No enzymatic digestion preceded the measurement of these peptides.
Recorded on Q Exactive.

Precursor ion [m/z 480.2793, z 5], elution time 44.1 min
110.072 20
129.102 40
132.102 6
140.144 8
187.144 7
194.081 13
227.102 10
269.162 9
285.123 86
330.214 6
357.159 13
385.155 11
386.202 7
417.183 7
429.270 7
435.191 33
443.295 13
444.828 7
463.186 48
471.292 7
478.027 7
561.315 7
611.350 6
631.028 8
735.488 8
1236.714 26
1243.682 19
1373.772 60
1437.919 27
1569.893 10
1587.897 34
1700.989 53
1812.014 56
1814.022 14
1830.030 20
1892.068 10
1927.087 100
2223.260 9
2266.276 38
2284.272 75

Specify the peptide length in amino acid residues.
Its length is 20 residues.

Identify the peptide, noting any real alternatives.
* IKQTPELTLHEIVC[+57.0215]PKKLHI | 99%

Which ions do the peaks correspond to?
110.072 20 immonium H
129.102 40 ?
132.102 6 y1
140.144 8 ?
187.144 7 ?
194.081 13 ?
227.102 10 PE internal
269.162 9 y2
285.123 86 ?
330.214 6 ?
357.159 13 VC[+57.0215]P internal
385.155 11 ?
386.202 7 ?
417.183 7 ?
429.270 7 ?
435.191 33 ?
443.295 13 a4
444.828 7 ?
463.186 48 ?
471.292 7 b4
478.027 7 ?
561.315 7 ?
611.350 6 ?
631.028 8 ?
735.488 8 y6
1236.714 26 y10
1243.682 19 ?
1373.772 60 y11
1437.919 27 ?
1569.893 10 y13-H2O
1587.897 34 y13
1700.989 53 y14
1812.014 56 y15-H2O
1814.022 14 ?
1830.030 20 y15
1892.068 10 ?
1927.087 100 y16
2223.260 9 ?
2266.276 38 b19
2284.272 75 y19

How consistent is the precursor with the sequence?
-0.5 ppm, based on a calculated m/z of 480.2796.

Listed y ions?
y1, y2, y6, y10, y11, y13, y14, y15, y16 and y19.